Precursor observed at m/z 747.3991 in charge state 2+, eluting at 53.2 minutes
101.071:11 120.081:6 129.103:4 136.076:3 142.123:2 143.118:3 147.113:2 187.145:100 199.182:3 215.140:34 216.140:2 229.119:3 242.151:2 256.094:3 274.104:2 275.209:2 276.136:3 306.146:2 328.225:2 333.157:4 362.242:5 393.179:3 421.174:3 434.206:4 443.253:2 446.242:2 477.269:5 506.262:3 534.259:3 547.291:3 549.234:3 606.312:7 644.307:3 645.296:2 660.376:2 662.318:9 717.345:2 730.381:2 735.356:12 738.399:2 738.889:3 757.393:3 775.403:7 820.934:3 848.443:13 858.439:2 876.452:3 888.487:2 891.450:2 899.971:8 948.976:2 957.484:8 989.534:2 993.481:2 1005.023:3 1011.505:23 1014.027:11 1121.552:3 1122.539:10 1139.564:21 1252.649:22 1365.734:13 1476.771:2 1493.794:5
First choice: QLLQYLEEDSKK
Estimated probability: 0.99
Chemical formula: C66H108N16O23; Monoisotopic mass: 1492.7773 Da; Error: +4.2 ppm; Bond coverage: 11 of 11; Protein match: Adenylyl-sulfate reductase subunit alpha (aprA, A0A4P6HRV0); Protein positions: 571-582; Stretches of unproven order: none
Peak labels: 147.113 y(1), 275.209 y(2), 362.242 y(3), 477.269 y(4), 606.312 y(5), 735.356 y(6), 848.443 y(7), 1011.505 y(8), 1139.564 y(9), 1252.649 y(10), 1365.734 y(11), 242.151 b(2), 888.487 b(7), 129.103 y(1)-H2O, 717.345 y(6)-H2O, 1121.552 y(9)-H2O, 1122.539 y(9)-NH3, 101.071 a(1), 738.399 precursor-H2O++, 738.889 precursor-NH3++, 1493.794 precursor, 534.259 int QYLE, 136.076 imm Y

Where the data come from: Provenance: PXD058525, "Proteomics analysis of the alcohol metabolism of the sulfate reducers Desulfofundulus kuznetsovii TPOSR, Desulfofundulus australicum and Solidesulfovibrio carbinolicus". Experimental condition: material: cells; genotype: wild type; treatment: electron donor: ethanol; dose: 20 mM; medium: sulfate basal medium with cobalt and vitamin B12; time: mid-exponential phase. Proteins were proteolysed with trypsin. MS2 spectra: HCD, acquired on Orbitrap Exploris 480.